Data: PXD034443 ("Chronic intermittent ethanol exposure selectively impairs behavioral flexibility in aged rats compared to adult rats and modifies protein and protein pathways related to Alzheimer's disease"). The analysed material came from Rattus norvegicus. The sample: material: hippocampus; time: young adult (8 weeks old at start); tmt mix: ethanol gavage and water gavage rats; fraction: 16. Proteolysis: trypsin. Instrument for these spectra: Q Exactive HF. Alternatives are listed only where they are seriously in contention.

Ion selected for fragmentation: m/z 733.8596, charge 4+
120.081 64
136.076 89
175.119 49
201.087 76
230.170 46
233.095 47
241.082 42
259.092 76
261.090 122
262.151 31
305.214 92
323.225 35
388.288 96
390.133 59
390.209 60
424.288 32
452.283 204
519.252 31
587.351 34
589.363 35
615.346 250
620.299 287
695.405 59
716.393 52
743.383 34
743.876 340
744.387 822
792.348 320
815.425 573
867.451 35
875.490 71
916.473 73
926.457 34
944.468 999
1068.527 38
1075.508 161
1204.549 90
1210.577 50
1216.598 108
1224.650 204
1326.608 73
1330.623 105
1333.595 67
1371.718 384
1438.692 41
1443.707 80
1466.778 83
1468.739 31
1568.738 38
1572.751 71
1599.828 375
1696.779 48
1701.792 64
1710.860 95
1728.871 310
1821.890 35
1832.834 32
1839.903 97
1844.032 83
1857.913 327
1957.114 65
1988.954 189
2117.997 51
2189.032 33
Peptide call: (tmtpro)-FYEAEMEELDFK(tmtpro)GDTEQSR
Certainty: confident, 99%
Formula: C116[13C]14H196N26[15N]4O44S; Explained intensity: 84%; Cleavages seen: 17 of 18; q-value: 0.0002; Precursor neutral mass: 2931.409 Da; Residues the ladder does not order: G13-D14
Peak annotations: 944.47 (b5); 744.39 (b3); 815.43 (b4); 1371.72 (y9); 1599.83 (y11); 743.88 (y10++); 1857.91 (y13); 792.35 (y7); 1728.87 (y12); 620.30 (y5); 615.35 (b2); 1224.65 (y8); 452.28 (b1); 1988.95 (y14); 1075.51 (b6); 261.09 (internal-EM); 1839.90 (y13-H2O); 1710.86 (y12-H2O); 305.21 (cleaved tag); 1204.55 (b7); 136.08 (imm(Y)); 201.09 (internal-EA); 259.09 (internal-EE); 916.47 (a5); 1333.60 (b8); 120.08 (imm(F)); 390.21 (y3); 695.41 (internal-DFK(tmtpro)); 390.13 (internal-EME); 716.39 (a3); 2118.00 (y15); 175.12 (y1); 233.10 (internal-EM-CO); 241.08 (internal-EE-H2O); 587.35 (a2); 926.46 (b5-H2O); 2189.03 (y16); 424.29 (a1); 1468.74 (y10-H2O); 262.15 (y2); 519.25 (y4)